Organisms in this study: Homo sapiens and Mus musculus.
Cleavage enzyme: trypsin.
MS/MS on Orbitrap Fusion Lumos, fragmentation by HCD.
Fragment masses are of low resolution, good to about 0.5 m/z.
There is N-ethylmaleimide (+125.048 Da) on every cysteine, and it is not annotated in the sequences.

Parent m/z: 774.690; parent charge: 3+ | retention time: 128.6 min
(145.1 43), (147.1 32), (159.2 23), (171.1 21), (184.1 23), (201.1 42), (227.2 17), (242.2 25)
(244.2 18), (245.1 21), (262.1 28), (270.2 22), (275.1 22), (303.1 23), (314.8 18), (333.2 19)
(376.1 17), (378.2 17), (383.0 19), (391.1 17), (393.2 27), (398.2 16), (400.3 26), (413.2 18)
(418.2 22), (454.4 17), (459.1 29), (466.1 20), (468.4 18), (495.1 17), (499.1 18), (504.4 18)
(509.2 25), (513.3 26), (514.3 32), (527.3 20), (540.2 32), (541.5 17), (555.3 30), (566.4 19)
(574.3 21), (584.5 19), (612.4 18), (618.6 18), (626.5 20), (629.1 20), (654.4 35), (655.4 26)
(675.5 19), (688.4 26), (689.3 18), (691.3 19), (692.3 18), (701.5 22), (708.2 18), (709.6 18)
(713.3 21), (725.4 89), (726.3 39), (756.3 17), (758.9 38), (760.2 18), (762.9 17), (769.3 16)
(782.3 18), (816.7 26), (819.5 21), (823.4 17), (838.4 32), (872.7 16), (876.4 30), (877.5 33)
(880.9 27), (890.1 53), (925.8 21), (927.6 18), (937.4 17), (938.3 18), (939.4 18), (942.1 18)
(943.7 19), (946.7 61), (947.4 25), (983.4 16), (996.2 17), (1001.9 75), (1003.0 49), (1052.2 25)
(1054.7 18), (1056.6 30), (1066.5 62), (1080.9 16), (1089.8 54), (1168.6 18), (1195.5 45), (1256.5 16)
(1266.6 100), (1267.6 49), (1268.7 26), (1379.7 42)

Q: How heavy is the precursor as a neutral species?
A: Evaluating 3 × (m/z − 1.00728) gives 2321.048 Da.

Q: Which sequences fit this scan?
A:
  GSGTQLFDHIAECLANFMDK - very strong, 99%

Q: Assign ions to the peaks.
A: [(1266.6, "y10"), (725.4, "y6"), (1066.5, "y8"), (946.7, "y15++"), (1089.8, "y18++"), (890.1, "y14++"), (1267.6, "y10 13C"), (1195.5, "y9"), (145.1, "b2"), (1379.7, "y11"), (726.3, "y6 13C"), (758.9, "y12++"), (654.4, "y5"), (147.1, "y1"), (540.2, "y4"), (838.4, "y7"), (555.3, "b11-H2O++"), (1056.6, "b10"), (262.1, "y2"), (393.2, "y3"), (816.7, "y13++"), (184.1, "b3-H2O"), (303.1, "b4"), (275.1, "a4"), (527.3, "b6-NH3"), (629.1, "b12++"), (413.2, "b5-H2O"), (1256.5, "b12")]

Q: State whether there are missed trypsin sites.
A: Zero missed sites.